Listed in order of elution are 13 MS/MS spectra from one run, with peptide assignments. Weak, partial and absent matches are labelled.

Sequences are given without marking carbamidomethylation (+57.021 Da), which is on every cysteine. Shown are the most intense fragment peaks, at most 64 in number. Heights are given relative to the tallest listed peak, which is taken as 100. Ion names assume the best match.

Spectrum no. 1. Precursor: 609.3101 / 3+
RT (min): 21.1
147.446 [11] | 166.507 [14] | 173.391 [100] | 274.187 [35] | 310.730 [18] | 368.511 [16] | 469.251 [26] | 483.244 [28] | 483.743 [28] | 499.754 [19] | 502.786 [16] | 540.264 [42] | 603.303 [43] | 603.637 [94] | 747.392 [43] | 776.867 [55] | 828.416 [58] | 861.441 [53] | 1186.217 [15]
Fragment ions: 274.187: y2 | 747.392: y7 | 861.441: y8 | 499.754: y9^2 | 828.416: b8 | 483.244: b9^2 | 540.264: b10^2 | 776.867: b15^2 | 603.303: precursor-H2O^3 | 603.637: precursor-NH3^3 | 483.743: b9^2 iso1
Top candidate: RALEEAASHNSSIGEVR, probability 90%
Calculated monoisotopic mass: 1824.9078 Da
Precursor error: +0.3 ppm
Explained intensity: 70%
Protein match: alanine--glyoxylate transaminase (davT2, A0A0D8FY66)
Protein's organism: Ferrimicrobium acidiphilum

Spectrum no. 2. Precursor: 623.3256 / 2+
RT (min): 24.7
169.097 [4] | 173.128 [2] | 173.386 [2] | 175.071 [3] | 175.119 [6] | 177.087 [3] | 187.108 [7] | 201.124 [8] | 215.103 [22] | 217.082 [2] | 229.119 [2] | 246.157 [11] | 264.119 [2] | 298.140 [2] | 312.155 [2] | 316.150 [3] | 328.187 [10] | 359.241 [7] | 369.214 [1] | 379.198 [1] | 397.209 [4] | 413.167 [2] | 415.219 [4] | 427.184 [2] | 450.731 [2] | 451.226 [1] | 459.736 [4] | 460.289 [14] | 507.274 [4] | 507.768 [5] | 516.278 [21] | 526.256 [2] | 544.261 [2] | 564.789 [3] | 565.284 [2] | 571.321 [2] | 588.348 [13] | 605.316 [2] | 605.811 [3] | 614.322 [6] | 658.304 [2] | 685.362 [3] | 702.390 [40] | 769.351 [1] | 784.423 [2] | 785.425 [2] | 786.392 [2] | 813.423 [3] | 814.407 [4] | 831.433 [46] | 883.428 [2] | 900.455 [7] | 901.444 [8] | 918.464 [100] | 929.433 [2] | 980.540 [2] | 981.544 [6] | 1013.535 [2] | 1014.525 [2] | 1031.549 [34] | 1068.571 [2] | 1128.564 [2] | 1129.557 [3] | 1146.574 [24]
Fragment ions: 175.119: y1 | 246.157: y2 | 588.348: y5 | 1146.574: y11 | 187.108: b2 | 658.304: b7 | 571.321: y5-NH3 | 1128.564: y11-H2O | 1129.557: y11-NH3 | 564.789: y11-H2O^2 | 565.284: y11-NH3^2 | 169.097: b2-H2O | 614.322: precursor-H2O^2
Top candidate: VSDATPSTLQAR, probability 90%
Calculated monoisotopic mass: 1244.6361 Da
Precursor error: +0.5 ppm
Explained intensity: 17%
Protein match: Iron-sulfur cluster carrier protein (FEAC_12760, A0A0D8FV14)
Protein's organism: Ferrimicrobium acidiphilum

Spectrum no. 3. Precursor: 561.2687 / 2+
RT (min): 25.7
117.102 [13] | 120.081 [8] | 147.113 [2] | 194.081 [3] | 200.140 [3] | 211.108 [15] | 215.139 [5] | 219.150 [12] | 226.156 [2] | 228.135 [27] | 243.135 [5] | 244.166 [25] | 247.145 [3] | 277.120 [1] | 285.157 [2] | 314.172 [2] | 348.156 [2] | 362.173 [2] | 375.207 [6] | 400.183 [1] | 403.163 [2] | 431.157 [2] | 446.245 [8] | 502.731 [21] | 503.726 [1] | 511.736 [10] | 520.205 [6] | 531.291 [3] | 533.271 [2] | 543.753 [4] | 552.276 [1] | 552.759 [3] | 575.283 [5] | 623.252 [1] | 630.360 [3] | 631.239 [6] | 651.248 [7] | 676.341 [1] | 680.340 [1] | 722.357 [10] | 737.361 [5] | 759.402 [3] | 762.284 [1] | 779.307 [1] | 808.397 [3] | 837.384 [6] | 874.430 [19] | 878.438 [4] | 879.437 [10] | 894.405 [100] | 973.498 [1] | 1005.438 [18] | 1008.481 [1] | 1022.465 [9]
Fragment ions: 147.113: y1 | 244.166: y2 | 375.207: y3 | 446.245: y4 | 575.283: y5 | 722.357: y6 | 837.384: y7 | 894.405: y8 | 1022.465: y9 | 511.736: y9^2 | 228.135: b2 | 285.157: b3 | 400.183: b4 | 226.156: y2-H2O | 1005.438: y9-NH3 | 502.731: y9-H2O^2 | 211.108: b2-NH3 | 200.140: a2 | 552.759: precursor-NH3^2 | 277.120: FE internal | 348.156: FEA internal | 120.081: imm. F
Top candidate: VQGDFEAMPK, probability 99%
Calculated monoisotopic mass: 1120.5223 Da
Precursor error: +0.5 ppm
Explained intensity: 68%
Protein match: Small ribosomal subunit protein uS2 (rpsB, A0A0D8FWS9)
Protein's organism: Ferrimicrobium acidiphilum
Further peaks fit a co-eluting peptide: LEAAGFAETGR, 2+, precursor 561.28. Ions: 243.135: b2 | 314.172: b3 | 533.271: y5 | 680.340: y6 | 737.361: y7 | 808.397: y8 | 879.437: y9 | 1008.481: y10

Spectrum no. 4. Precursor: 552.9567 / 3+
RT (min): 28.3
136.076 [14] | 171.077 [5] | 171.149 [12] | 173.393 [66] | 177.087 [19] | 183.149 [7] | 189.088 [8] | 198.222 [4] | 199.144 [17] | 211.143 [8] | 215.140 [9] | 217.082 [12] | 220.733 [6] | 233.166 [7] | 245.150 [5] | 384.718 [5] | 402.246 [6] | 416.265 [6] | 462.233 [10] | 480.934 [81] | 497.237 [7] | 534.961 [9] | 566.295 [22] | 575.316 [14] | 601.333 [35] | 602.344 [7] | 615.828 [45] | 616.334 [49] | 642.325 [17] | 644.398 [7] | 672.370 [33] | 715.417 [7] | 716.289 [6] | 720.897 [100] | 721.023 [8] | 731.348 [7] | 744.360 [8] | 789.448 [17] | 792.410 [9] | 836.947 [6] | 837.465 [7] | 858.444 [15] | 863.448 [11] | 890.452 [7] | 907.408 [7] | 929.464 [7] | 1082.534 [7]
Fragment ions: 416.265: y4 | 566.295: y10^2 | 615.828: y11^2 | 672.370: y12^2 | 720.897: y13^2 | 480.934: y13^3 | 217.082: b2 | 189.088: a2 | 616.334: y11^2 iso1
Top candidate: TDPLVTRDDVEGIAR, probability 90%
Calculated monoisotopic mass: 1655.8479 Da
Precursor error: +0.2 ppm
Explained intensity: 46%
Protein match: HTH-type transcriptional regulator McbR (mcbR3, A0A0D8FU66)
Protein's organism: Ferrimicrobium acidiphilum

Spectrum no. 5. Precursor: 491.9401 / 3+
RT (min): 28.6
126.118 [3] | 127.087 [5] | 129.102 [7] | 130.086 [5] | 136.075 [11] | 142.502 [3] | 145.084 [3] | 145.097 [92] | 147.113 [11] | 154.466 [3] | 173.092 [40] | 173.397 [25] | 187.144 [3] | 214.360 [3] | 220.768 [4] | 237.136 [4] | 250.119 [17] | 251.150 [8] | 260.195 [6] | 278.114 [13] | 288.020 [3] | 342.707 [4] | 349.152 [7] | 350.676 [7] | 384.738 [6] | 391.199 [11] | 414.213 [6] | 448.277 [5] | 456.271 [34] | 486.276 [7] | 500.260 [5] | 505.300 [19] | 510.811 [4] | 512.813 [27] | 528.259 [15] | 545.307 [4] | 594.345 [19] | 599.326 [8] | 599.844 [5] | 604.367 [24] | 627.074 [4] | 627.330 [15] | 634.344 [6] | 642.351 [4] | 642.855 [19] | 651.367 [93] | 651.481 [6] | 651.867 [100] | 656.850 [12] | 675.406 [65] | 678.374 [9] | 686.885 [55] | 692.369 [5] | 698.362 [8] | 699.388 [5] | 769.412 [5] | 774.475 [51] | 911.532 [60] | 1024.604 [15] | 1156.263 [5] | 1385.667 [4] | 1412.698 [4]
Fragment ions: 147.113: y1 | 260.195: y2 | 448.277: y4 | 505.300: y5 | 604.367: y6 | 675.406: y7 | 774.475: y8 | 911.532: y9 | 456.271: y9^2 | 512.813: y10^2 | 594.345: y11^2 | 651.367: y12^2 | 686.885: y13^2 | 173.092: b2 | 350.676: b6^2 | 129.102: y1-H2O | 130.086: y1-NH3 | 642.855: y12-NH3^2 | 678.374: y13-NH3^2 | 145.097: a2 | 237.136: HV internal | 250.119: NY-CO internal | 251.150: LH internal | 278.114: NY internal | 349.152: ANY internal | 391.199: NYL internal | 414.213: YLH internal | 528.259: NYLH internal | 136.075: imm. Y | 651.867: y12^2 iso1
Top candidate: TANYLHVAVGSTIK, probability 99%
Calculated monoisotopic mass: 1472.7987 Da
Precursor error: -0.2 ppm
Explained intensity: 81%
Protein match: FtsX-like permease family protein (FEAC_14960, A0A0D8FUV1)
Protein's organism: Ferrimicrobium acidiphilum

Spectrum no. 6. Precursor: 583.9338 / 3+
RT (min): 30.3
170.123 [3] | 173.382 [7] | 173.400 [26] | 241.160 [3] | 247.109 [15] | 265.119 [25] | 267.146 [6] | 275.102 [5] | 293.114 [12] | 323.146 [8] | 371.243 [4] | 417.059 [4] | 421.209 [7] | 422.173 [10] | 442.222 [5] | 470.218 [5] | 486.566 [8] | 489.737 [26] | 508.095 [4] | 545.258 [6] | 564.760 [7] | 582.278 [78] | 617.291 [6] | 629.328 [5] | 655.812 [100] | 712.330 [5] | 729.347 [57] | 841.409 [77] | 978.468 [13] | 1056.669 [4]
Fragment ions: 371.243: y3 | 629.328: y5 | 841.409: y7 | 421.209: y7^2 | 978.468: y8 | 489.737: y8^2 | 582.278: y10^2 | 655.812: y11^2 | 729.347: y12^2 | 486.566: y12^3 | 293.114: b2 | 545.258: y9-NH3^2 | 275.102: b2-H2O | 422.173: b3-H2O | 265.119: a2 | 323.146: GQH internal | 470.218: FGQH internal
Top candidate: EYFFGQHPDEEVPR, probability 99%
Calculated monoisotopic mass: 1748.7794 Da
Precursor error: +0.1 ppm
Explained intensity: 83%
Protein match: VWA domain containing CoxE-like protein (FEAC_06360, A0A0D8FYM2)
Protein's organism: Ferrimicrobium acidiphilum

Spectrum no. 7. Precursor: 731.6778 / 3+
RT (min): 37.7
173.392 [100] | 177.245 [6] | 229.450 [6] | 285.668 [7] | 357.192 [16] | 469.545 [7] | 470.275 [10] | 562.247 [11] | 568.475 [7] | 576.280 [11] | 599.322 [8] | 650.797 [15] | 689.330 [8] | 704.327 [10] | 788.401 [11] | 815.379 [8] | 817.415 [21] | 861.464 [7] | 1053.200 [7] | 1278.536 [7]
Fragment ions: 576.280: y6 | 704.327: y7 | 817.415: y8 | 689.330: b6 | 788.401: b7
Top candidate: M[Oxidation]GEIELVVDCDVIQADGGTR, probability 90%
Calculated monoisotopic mass: 2192.0089 Da
Precursor error: +1.2 ppm
Explained intensity: 22%
Protein match: Ribonuclease PH (rph, A0A0D8FXU6)
Protein's organism: Ferrimicrobium acidiphilum

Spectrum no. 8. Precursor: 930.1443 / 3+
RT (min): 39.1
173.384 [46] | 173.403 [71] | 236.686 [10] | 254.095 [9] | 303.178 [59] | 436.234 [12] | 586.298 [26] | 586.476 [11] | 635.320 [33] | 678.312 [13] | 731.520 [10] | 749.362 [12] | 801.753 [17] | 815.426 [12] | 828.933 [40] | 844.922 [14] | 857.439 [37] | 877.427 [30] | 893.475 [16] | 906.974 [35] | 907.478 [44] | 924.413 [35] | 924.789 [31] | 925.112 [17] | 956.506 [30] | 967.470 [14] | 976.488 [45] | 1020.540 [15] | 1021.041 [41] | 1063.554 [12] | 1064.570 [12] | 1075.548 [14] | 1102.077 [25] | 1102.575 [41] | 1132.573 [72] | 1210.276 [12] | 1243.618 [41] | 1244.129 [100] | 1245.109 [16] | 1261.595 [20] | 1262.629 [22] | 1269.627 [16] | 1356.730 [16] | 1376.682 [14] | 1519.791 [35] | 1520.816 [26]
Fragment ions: 303.178: y2 | 586.298: y5 | 749.362: y6 | 877.427: y7 | 976.488: y8 | 1075.548: y9 | 1132.573: y10 | 1269.627: y11 | 635.320: y11^2 | 844.922: y15^2 | 1356.730: b13 | 1519.791: b14 | 828.933: b15^2 | 857.439: b16^2 | 906.974: b17^2 | 956.506: b18^2 | 1020.540: b19^2 | 1102.077: b20^2 | 1243.618: b23^2 | 907.478: b17^2 iso1 | 1102.575: b20^2 iso1 | 1244.129: b23^2 iso1
Top candidate: SALDTVFRPLANAYHGVVQYPADQR, probability 90%
Calculated monoisotopic mass: 2787.4093 Da
Precursor error: +0.6 ppm
Explained intensity: 61%
Protein match: Cell shape-determining protein MreC (mreC, A0A0D8FXX3)
Protein's organism: Ferrimicrobium acidiphilum

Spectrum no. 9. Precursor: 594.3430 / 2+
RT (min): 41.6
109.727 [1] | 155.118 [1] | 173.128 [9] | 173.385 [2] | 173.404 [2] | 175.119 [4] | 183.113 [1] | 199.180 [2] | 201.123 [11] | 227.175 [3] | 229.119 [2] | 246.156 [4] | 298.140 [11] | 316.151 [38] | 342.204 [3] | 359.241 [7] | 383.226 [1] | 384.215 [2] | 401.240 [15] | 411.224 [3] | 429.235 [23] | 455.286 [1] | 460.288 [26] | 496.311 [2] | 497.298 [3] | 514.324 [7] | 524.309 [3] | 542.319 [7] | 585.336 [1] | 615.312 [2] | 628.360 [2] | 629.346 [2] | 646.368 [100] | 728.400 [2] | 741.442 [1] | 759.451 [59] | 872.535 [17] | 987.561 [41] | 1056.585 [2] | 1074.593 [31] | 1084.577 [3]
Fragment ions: 175.119: y1 | 246.156: y2 | 359.241: y3 | 460.288: y4 | 646.368: y5 | 759.451: y6 | 872.535: y7 | 987.561: y8 | 1074.593: y9 | 201.123: b2 | 316.151: b3 | 429.235: b4 | 542.319: b5 | 728.400: b6 | 628.360: y5-H2O | 629.346: y5-NH3 | 741.442: y6-H2O | 1056.585: y9-H2O | 183.113: b2-H2O | 298.140: b3-H2O | 411.224: b4-H2O | 524.309: b5-H2O | 173.128: a2 | 401.240: a4 | 514.324: a5 | 585.336: precursor-H2O^2 | 199.180: LL-CO internal | 227.175: LL internal | 229.119: DL internal | 342.204: DLL internal
Top candidate: LSDLLWTLAR, probability 99%
Calculated monoisotopic mass: 1186.6710 Da
Precursor error: +0.4 ppm
Explained intensity: 96%
Protein match: Corrinoid adenosyltransferase (yvqK, A0A0D8FY76)
Protein's organism: Ferrimicrobium acidiphilum

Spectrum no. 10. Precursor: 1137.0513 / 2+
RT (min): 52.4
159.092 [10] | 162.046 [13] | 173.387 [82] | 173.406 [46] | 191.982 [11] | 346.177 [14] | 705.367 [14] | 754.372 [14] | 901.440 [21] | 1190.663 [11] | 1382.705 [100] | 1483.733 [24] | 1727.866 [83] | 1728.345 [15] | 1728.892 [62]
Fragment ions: 754.372: y6 | 901.440: y7 | 1382.705: y12 | 1483.733: y13 | 1727.866: y15 | 159.092: imm. W
Top candidate: WSNGTPFTPADVVFTFDMLK, probability 90%
Calculated monoisotopic mass: 2272.0874 Da
Precursor error: +0.3 ppm
Explained intensity: 48%
Protein match: Oligopeptide-binding protein AppA (appA2, A0A0D8FSY8)
Protein's organism: Ferrimicrobium acidiphilum

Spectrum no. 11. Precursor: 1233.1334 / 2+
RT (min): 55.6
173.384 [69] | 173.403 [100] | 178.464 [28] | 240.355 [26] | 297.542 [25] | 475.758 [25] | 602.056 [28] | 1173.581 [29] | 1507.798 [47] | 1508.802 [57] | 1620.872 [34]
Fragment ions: 1507.798: y13 | 1620.872: y14 | 1173.581: b11 | 1508.802: y13 iso1
Top candidate: M[Oxidation]LAGIDDLLSQLDDVSFSQLLR, probability 60% / something else, probability 40%

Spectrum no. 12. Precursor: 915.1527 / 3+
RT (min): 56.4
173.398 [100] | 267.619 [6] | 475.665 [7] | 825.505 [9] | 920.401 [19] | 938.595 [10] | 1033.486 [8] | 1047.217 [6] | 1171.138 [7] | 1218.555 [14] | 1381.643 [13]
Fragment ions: 920.401: y8 | 1033.486: y9 | 1218.555: y11 | 1381.643: y12 | 825.505: b8 | 938.595: b9
Top candidate: LLAELTALLPDLVYGQIEDSDLADR, probability 90%
Calculated monoisotopic mass: 2742.4327 Da
Precursor error: +1.3 ppm
Explained intensity: 37%
Protein match: Uncharacterized protein (FEAC_27280, A0A0D8FRD7)
Protein's organism: Ferrimicrobium acidiphilum

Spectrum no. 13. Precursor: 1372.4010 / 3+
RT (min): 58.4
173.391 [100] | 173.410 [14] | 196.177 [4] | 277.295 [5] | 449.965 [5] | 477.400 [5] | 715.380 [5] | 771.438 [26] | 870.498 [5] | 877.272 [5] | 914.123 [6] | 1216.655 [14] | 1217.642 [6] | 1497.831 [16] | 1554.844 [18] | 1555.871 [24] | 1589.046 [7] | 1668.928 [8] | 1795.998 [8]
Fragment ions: 771.438: y7 | 870.498: y8 | 1216.655: y12 | 1497.831: y15 | 1554.844: y16 | 1795.998: y19
Top candidate: TAEVLKDETLAELM[Oxidation]SFDAILLGAIGPAIGSTTVPSGILER, probability 60% / something else, probability 40%

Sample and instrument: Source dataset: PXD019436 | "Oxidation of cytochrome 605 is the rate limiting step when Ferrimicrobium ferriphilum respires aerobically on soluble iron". The sample material stems from Ferrimicrobium acidiphilum DSM 19497. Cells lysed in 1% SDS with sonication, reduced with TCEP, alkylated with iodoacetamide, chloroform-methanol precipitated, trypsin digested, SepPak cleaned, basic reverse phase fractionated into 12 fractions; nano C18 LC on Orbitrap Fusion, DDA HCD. Sample conditions: run type: fraction series; strain: DSM 19497; material: cells; fraction: basic reverse phase fraction 05. Protein cleavage by trypsin. Precursors were fragmented using HCD; instrument: Orbitrap Fusion.